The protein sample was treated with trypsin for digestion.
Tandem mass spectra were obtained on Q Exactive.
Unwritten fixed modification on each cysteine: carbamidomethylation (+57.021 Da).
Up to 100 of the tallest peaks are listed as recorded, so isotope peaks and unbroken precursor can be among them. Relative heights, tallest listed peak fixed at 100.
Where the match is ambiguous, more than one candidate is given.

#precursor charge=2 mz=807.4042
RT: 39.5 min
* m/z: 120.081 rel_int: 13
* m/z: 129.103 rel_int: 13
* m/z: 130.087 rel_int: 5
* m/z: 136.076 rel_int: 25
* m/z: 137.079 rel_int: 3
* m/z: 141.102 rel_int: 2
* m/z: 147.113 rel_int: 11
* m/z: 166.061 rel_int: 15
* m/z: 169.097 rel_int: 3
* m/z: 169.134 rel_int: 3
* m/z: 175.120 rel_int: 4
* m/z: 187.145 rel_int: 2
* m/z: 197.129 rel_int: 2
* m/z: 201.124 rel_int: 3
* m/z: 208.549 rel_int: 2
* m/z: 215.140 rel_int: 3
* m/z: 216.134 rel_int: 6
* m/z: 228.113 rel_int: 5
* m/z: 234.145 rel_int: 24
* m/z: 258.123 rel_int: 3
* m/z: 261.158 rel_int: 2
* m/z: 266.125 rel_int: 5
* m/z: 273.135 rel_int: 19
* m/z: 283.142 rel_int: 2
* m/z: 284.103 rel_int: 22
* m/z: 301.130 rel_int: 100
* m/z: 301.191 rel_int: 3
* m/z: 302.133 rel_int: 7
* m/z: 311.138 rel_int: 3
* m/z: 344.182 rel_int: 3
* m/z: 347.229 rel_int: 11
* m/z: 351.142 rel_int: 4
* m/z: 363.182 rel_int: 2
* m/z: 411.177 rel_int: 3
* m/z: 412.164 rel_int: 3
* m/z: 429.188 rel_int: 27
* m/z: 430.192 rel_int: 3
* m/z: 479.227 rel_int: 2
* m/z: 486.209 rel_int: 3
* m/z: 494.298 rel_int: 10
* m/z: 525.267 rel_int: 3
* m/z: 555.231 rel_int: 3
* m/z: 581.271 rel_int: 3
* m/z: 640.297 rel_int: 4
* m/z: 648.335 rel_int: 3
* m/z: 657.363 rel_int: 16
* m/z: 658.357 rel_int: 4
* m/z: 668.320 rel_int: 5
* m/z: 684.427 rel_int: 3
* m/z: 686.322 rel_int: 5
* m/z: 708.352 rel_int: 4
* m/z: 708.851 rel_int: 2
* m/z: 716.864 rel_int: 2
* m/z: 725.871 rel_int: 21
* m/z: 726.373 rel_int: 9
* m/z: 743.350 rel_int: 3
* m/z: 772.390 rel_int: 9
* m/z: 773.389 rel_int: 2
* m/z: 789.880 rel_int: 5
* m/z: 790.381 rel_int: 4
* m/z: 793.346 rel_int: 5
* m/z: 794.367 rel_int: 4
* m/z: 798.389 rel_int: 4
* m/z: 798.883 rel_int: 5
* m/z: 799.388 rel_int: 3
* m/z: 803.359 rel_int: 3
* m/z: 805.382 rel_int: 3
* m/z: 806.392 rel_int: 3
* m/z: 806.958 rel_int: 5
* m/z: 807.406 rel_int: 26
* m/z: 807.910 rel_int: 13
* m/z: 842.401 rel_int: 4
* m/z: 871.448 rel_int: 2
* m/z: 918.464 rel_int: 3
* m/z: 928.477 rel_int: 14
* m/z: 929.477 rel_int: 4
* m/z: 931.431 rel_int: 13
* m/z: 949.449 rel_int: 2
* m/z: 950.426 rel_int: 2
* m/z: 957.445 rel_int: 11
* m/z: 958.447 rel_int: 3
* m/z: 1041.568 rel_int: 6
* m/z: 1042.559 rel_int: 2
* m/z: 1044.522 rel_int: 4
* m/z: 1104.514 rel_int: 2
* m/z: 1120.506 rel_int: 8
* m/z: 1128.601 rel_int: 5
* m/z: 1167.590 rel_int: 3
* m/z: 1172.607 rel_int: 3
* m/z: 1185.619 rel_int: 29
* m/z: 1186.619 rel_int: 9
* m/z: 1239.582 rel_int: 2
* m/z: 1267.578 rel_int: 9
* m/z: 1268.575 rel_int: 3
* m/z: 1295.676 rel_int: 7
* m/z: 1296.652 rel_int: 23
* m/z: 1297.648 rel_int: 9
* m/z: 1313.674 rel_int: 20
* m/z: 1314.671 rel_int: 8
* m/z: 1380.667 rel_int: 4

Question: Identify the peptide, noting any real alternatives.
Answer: YHQGSLGVDYFLSK, 0.99

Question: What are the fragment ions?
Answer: 301.13 b2, 1185.62 y11, 429.19 b3, 807.41 prec++, 136.08 Imm-Y, 234.15 y2, 1296.65 y12-NH3, 725.87 y13++, 1313.67 y12, 273.14 a2, 657.36 y5, 928.48 y8, 120.08 Imm-F, 129.10 y1-H2O, 807.91 prec++ isotope, 957.45 b9, 147.11 y1, 347.23 y3, 494.30 y4, 1186.62 y11 isotope, 726.37 y13++ isotope, 1267.58 b11, 772.39 y6, 1297.65 y12-NH3 isotope, 1120.51 b10, 1314.67 y12 isotope, 1295.68 y12-H2O, 302.13 b2 isotope, 1041.57 y9, 216.13 y2-H2O, 266.13 internal HQ, 686.32 b6, 1128.60 y10, 130.09 y1-NH3, 668.32 b6-H2O, 798.88 prec-NH3++, 1380.67 b12, 929.48 y8 isotope, 1268.58 b11 isotope, 411.18 b3-H2O, 958.45 b9 isotope, 799.39 prec-NH3++ isotope, 555.23 b5-H2O, 486.21 b4, 137.08 Imm-Y isotope, 648.34 y12-H2O++, 412.16 b3-NH3, 430.19 b3 isotope, 311.14 internal YF, 201.12 internal SL, 743.35 b7, 1239.58 a11, 283.14 internal YF-CO, 261.16 internal FL, 716.86 y13-H2O++, 479.23 b9++, 773.39 y6 isotope

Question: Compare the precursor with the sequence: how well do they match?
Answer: The expected m/z is 807.4016, making the error +3.3 ppm.

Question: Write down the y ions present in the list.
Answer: y1, y2, y3, y4, y5, y6, y8, y9, y10, y11, y12 and y13.